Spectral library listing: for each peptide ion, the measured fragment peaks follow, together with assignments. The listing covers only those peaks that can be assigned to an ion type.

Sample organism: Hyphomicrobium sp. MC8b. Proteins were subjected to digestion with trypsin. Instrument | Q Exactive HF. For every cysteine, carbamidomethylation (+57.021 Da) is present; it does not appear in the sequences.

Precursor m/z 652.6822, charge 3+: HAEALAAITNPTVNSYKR
136.076	286	Imm-Y
157.133	44	int(AL-CO)
171.113	113	int(PT-CO)
175.119	534	y1
181.097	140	int(PT-H2O)
185.128	56	int(AL)
199.108	118	int(PT)
209.104	333	b2
297.156	112	b6²⁺
320.132	97	b3-H2O
409.182	189	b4
430.731	52	b9-H2O²⁺
439.737	57	b9²⁺
449.248	45	y3-NH3
482.763	176	y8²⁺
494.272	106	a5
522.270	299	b5
553.309	52	y4
565.311	52	a6
593.303	819	b6
636.344	126	b13-H2O²⁺
650.325	113	y5-NH3
664.341	902	b7
667.350	290	y5
766.418	299	y6
777.423	143	b8
860.454	63	b9-H2O
867.466	332	y7
947.498	146	y8-NH3
964.519	999	y8
1061.531	148	y9-NH3
1078.559	236	y9
1162.584	144	y10-NH3
1179.605	232	y10
Confidence: high, 99%

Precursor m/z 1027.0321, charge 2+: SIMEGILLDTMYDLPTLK
171.112	186	int(GI)
173.128	314	a2
181.097	111	int(PT-H2O)
183.149	121	int(LP-CO)
199.107	213	int(PT)
199.180	90	int(IL-CO)
201.123	322	b2
211.143	157	int(LP)
227.175	106	int(IL)
229.118	74	int(LD)
233.094	103	int(TM)
260.196	151	y2
261.090	263	int(ME)
294.181	171	int(LPT-H2O)
300.155	97	int(EGI)
312.191	338	int(LPT)
314.154	75	b3-H2O
318.111	407	int(MEG)
431.193	157	int(IMEG)
440.286	172	y4-H2O
443.193	125	b4-H2O
458.296	999	y4
461.206	73	b4
500.212	247	b5-H2O
518.227	111	b5
571.380	394	y5
631.310	85	b6
686.410	106	y6
849.478	120	y7
980.502	81	y8
1081.560	155	y9
1196.585	234	y10
1309.667	242	y11
1422.753	243	y12
Confidence: high, 99%

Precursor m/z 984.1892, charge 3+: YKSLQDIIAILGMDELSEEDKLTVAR
227.176	77	int(II)
244.093	122	int(QD)
245.077	87	int(DE)
246.156	148	y2
275.139	84	b2-NH3
292.166	291	b2
298.212	150	int(IIA)
342.202	101	int(DII)
345.223	95	y3
379.197	163	b3
413.239	176	int(DIIA)
417.177	117	int(LGMD)
444.209	167	int(SLQD)
446.272	292	y4
492.278	72	b4
559.356	200	y5
574.301	98	y10²⁺
620.339	71	b5
630.843	104	y11²⁺
687.451	448	y6
735.367	120	b6
802.479	252	y7
846.907	170	y15²⁺
848.451	189	b7
903.454	135	y16²⁺
903.950	165	y16²⁺+i
931.521	301	y8
959.986	75	y17²⁺
961.537	173	b8
995.510	114	y18²⁺
1032.572	287	b9
1052.050	95	y19²⁺
1060.564	280	y9
1129.583	65	y10-H2O
1145.660	211	b10
1147.597	999	y10
1258.735	73	b11
1260.680	406	y11
1315.752	76	b12
1371.698	85	y12-H2O
1389.712	302	y12
1504.744	358	y13
1635.797	170	y14
1692.813	695	y15
1805.899	387	y16
1918.980	138	y17
Confidence: high, 99%